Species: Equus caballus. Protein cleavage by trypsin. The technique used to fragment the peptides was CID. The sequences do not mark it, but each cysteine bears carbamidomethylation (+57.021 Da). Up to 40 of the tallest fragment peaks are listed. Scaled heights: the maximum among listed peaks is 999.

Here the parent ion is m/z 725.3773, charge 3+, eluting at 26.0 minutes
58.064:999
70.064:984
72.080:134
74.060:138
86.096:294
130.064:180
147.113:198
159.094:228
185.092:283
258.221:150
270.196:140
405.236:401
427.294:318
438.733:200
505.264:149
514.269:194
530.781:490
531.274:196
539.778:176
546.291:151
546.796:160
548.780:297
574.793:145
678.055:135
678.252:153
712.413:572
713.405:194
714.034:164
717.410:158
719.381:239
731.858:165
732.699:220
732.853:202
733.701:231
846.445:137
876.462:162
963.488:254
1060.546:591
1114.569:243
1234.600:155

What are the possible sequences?
LRPTPFPMSSPSPALDFWK
Match confidence: 99%
Runners-up: none

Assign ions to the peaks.
70.06 (imm P); 1060.55 (y9); 712.41 (b6); 530.78 (y9^2); 405.24 (b7^2); 548.78 (b10-18^2); 86.10 (imm L/I); 185.09 (SP internal); 963.49 (y8); 1114.57 (b10); 719.38 (parent-18^3); 159.09 (imm W); 438.73 (y7^2); 147.11 (y1); 514.27 (b9^2); 731.86 (y13^2); 876.46 (y7); 1234.60 (y11); 505.26 (b9-18^2); 270.20 (b2); 74.06 (y1^2)

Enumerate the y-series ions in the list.
y1, y7, y8, y9, y11 and y13.

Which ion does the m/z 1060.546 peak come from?
m/z 1060.546 is y9: the last 9 residues (PSPALDFWK), charge 1+.

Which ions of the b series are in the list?
b2, b6, b7, b9 and b10.

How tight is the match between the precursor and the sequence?
We calculate m/z 725.3750, so the error is +3.2 ppm.